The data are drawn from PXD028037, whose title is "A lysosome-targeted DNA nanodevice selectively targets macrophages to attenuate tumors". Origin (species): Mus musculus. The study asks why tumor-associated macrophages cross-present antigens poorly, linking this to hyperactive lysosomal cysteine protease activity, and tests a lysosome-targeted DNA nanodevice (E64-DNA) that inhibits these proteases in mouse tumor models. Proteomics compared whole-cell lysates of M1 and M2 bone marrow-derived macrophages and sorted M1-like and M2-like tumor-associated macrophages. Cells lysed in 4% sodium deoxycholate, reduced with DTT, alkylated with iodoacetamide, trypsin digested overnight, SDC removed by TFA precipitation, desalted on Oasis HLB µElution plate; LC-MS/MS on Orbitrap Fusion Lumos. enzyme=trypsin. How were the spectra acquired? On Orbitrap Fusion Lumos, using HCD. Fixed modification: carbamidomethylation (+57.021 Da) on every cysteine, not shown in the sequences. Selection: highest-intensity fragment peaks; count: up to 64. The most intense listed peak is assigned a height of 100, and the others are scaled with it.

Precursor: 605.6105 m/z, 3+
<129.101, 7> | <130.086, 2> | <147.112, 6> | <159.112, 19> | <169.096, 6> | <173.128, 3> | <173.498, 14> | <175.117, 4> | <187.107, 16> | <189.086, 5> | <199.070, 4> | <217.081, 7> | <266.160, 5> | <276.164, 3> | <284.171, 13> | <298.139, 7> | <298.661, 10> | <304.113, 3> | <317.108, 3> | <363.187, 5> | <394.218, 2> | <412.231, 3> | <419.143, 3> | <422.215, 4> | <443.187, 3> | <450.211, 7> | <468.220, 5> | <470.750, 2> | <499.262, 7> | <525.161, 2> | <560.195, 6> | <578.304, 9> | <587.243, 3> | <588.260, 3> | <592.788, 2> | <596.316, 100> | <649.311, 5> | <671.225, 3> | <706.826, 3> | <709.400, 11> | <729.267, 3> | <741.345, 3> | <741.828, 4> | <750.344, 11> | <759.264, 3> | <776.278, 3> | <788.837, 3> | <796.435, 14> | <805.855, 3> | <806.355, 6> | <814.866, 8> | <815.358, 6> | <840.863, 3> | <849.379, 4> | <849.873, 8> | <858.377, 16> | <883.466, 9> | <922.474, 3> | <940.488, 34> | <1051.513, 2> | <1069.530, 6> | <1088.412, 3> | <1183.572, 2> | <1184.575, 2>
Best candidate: VSESDNNEGSSLPSQHK
How sure: 0.99
Error: +1.0 ppm
Share of listed intensity explained: 83%
Bonds covered: 16 of 16
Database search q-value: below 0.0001
Protein match: FYN-binding protein 1 (Fyb1, O35601)
Organism: Mus musculus
Observed mass: 1813.810 Da
Fragment annotation:
<129.101, 7> "y1-H2O" | <130.086, 2> "y1-NH3" | <147.112, 6> "y1" | <159.112, 19> "a2" | <169.096, 6> "b2-H2O" | <173.128, 3> "n/a" | <173.498, 14> "n/a" | <175.117, 4> "n/a" | <187.107, 16> "b2" | <189.086, 5> "internal SE-CO" | <199.070, 4> "internal SE-H2O" | <217.081, 7> "internal SE" | <266.160, 5> "y2-H2O" | <276.164, 3> "n/a" | <284.171, 13> "y2" | <298.139, 7> "b3-H2O" | <298.661, 10> "y5++" | <304.113, 3> "internal SES" | <317.108, 3> "internal SDN" | <363.187, 5> "n/a" | <394.218, 2> "y3-H2O" | <412.231, 3> "y3" | <419.143, 3> "internal SESD" | <422.215, 4> "n/a" | <443.187, 3> "n/a" | <450.211, 7> "internal PSQH" | <468.220, 5> "n/a" | <470.750, 2> "y9++" | <499.262, 7> "y4" | <525.161, 2> "n/a" | <560.195, 6> "n/a" | <578.304, 9> "y5-H2O" | <587.243, 3> "n/a" | <588.260, 3> "n/a" | <592.788, 2> "n/a" | <596.316, 100> "y5" | <649.311, 5> "y12++" | <671.225, 3> "n/a" | <706.826, 3> "y13++" | <709.400, 11> "y6" | <729.267, 3> "b7-NH3" | <741.345, 3> "n/a" | <741.828, 4> "y14-NH3++" | <750.344, 11> "y14++" | <759.264, 3> "n/a" | <776.278, 3> "n/a" | <788.837, 3> "n/a" | <796.435, 14> "y7" | <805.855, 3> "y15-H2O++" | <806.355, 6> "y15-NH3++" | <814.866, 8> "y15++" | <815.358, 6> "n/a" | <840.863, 3> "n/a" | <849.379, 4> "y16-H2O++" | <849.873, 8> "y16-NH3++" | <858.377, 16> "y16++" | <883.466, 9> "y8" | <922.474, 3> "y9-H2O" | <940.488, 34> "y9" | <1051.513, 2> "y10-H2O" | <1069.530, 6> "y10" | <1088.412, 3> "b11-H2O" | <1183.572, 2> "y11" | <1184.575, 2> "y11 iso1"